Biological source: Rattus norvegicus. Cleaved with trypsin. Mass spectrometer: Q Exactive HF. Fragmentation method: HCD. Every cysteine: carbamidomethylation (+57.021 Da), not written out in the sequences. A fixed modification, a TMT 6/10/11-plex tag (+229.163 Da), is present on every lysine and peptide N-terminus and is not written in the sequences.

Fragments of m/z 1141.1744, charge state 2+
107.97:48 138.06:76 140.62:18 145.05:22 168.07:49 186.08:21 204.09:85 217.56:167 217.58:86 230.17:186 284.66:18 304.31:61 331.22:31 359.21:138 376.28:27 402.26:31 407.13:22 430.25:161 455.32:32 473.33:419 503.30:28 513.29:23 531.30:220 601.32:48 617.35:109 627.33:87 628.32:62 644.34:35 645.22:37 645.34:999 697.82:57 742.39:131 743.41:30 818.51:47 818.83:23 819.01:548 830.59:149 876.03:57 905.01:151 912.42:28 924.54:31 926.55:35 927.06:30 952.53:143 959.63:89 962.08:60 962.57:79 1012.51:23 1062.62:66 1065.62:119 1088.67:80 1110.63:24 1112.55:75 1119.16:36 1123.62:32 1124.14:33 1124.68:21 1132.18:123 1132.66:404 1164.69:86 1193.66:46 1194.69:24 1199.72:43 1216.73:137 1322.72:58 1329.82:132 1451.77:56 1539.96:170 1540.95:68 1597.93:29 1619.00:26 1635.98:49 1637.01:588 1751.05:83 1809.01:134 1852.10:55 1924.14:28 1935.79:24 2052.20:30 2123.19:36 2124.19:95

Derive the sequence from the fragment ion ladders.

Converting the precursor at m/z 1141.1744 (2+) to neutral mass gives 2280.334 Da.

Here is the y series, read from the C-terminus and starting from water plus a proton (19.018):
y1 376.28: +357.26 = K(+229.16)
y2 473.33: +97.05 = P
y3 830.59: +357.26 = K(+229.16)
y4 959.63: +129.04 = E
y5 1088.67: +129.04 = E
y6 1216.73: +128.06 = Q
y7 1329.82: +113.09 = L/I
y9 1539.96: +210.14 = possibly L/I + P
y10 1637.01: +97.05 = P
y11 1751.05: +114.04 = N
y12 1852.10: +101.05 = T
The gap from the last y ion to the whole peptide (MH+) is 429.24, which corresponds to possibly A + E, after taking off the terminal +229.16

b-ion series, N-terminus onward, starting at 1.007 (a proton):
b1 359.21: +358.20 = E with the terminal +229.16
b2 430.25: +71.04 = A
b3 531.30: +101.05 = T
b4 645.34: +114.04 = N
b5 742.39: +97.05 = P
b7 952.53: +210.14 = possibly L/I + P
b8 1065.62: +113.09 = L/I
b9 1193.66: +128.04 = Q
b10 1322.72: +129.06 = E
b11 1451.77: +129.05 = E
b12 1809.01: +357.24 = K(+229.16)
Mass difference, last b ion to MH+ minus H2O: 454.32 = possibly K(+229.16) + P

These steps get as far as EATNP<210.14>LQEEKPK, leaving the gaps open. I and L are not distinguished.

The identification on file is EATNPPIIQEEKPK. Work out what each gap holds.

210.14: PI, 210.137 by calculation
Its calculated mass is 2280.330 Da, and the precursor gives 2280.334.

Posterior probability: 99%
Ions assigned: intact tag at 230.17 | a1+ at 331.22 | b1+ at 359.21 | y1+ at 376.28 | a2+ at 402.26 | b2+ at 430.25 | y2+ at 473.33 | a3+ at 503.30 | b3-H2O+ at 513.29 | b3+ at 531.30 | a4+ at 617.35 | b4-H2O+ at 627.33 | b4-NH3+ at 628.32 | b4+ at 645.34 | b5+ at 742.39 | y10++ at 819.01 | y3+ at 830.59 | y11++ at 876.03 | b12++ at 905.01 | a7+ at 924.54 | y12++ at 926.55 | b7+ at 952.53 | y4+ at 959.63 | y13++ at 962.08 | b8+ at 1065.62 | y5+ at 1088.67 | precursor-NH3++ at 1132.66 | b9+ at 1193.66 | y6+ at 1216.73 | b10+ at 1322.72 | y7+ at 1329.82 | b11+ at 1451.77 | y9+ at 1539.96 | y10-H2O+ at 1619.00 | y10+ at 1637.01 | y11+ at 1751.05 | b12+ at 1809.01 | y12+ at 1852.10